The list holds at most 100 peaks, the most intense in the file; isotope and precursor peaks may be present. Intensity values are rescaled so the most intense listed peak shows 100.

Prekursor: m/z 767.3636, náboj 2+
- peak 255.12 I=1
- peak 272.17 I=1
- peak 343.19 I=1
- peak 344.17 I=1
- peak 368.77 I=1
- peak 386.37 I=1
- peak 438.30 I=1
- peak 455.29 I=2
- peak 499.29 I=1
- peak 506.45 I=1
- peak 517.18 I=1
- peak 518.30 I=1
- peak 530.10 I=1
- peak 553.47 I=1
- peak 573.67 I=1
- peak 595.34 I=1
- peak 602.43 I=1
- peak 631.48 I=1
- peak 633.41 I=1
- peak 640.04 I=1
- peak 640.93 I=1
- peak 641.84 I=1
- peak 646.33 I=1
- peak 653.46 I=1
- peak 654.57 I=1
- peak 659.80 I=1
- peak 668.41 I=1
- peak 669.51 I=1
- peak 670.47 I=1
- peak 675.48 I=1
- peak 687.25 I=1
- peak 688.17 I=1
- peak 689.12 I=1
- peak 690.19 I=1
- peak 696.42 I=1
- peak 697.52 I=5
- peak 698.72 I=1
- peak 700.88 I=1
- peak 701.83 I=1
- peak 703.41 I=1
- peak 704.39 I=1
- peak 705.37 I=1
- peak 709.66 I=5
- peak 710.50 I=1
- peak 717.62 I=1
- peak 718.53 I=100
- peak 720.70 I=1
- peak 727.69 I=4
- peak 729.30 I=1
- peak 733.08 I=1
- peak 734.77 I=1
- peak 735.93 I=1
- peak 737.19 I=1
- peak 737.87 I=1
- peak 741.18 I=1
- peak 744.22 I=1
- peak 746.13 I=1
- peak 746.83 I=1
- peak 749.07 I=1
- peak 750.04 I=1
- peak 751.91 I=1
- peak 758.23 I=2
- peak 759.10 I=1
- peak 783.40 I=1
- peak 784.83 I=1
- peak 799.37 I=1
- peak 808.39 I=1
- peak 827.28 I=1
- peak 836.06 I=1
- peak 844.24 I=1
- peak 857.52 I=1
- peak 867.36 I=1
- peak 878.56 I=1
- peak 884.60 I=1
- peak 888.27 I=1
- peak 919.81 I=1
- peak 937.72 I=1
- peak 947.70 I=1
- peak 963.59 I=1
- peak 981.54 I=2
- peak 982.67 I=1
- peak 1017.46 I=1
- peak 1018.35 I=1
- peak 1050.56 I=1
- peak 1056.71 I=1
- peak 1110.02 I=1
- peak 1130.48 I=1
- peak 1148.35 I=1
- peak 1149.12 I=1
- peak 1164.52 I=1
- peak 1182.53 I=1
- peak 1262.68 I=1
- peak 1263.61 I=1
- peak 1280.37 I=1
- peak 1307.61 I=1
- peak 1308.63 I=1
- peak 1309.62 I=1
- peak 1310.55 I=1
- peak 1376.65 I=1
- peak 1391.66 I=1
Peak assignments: b2-H3PO4 at 455.29; precursor-H3PO4 2+ at 718.53; y8 at 981.54; y8 isotope at 982.67
First choice: (tmt)-RS(ph)PTHEMNPR (tentative)

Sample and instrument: Taxonomy: Mus musculus. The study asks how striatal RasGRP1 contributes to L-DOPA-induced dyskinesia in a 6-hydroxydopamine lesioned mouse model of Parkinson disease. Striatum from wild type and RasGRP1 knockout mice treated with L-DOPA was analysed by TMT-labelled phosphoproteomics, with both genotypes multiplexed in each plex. Sample conditions: material: striatum; treatment: L-DOPA; extract: phosphopeptide enrichment (Fe-NTA). Protease: trypsin. Instrument and fragmentation method: Orbitrap Fusion, CID. Fragment tolerance: 0.5 m/z.